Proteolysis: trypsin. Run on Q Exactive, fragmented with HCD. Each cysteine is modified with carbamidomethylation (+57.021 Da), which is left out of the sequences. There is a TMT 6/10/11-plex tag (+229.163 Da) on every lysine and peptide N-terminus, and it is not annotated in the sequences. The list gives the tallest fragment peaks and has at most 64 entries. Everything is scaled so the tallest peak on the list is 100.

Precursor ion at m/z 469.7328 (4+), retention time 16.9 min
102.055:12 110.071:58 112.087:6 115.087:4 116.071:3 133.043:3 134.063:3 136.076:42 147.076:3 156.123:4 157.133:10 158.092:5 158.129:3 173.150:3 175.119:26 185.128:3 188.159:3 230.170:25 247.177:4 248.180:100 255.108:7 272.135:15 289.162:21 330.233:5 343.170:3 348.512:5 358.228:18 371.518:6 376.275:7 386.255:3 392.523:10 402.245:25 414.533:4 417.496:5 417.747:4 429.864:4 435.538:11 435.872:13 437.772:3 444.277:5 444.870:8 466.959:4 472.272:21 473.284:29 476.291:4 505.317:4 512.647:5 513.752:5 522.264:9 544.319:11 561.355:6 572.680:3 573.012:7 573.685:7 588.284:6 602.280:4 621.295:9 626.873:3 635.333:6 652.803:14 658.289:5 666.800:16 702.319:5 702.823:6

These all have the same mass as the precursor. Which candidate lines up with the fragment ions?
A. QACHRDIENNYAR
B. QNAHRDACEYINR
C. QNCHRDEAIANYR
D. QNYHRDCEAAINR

Which one? D, QNYHRDCEAAINR.

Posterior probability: 99%
Ions assigned:
* 175.119 = y1
* 289.162 = y2
* 402.245 = y3
* 473.284 = y4
* 544.319 = y5
* 621.295 = y10++
* 414.533 = y10+++
* 702.823 = y11++
* 358.228 = b1
* 472.272 = b2
* 635.333 = b3
* 522.264 = b6++
* 348.512 = b6+++
* 602.280 = b7++
* 666.800 = b8++
* 444.870 = b8+++
* 702.319 = b9++
* 158.092 = y1-NH3
* 272.135 = y2-NH3
* 513.752 = b6-NH3++
* 658.289 = b8-NH3++
* 330.233 = a1
* 444.277 = a2
* 157.133 = internal AI-CO
* 185.128 = internal AI
* 102.055 = imm. E
* 110.071 = imm. H
* 112.087 = imm. R-NH3
* 133.043 = imm. C(cam)
* 136.076 = imm. Y
* 230.170 = whole tag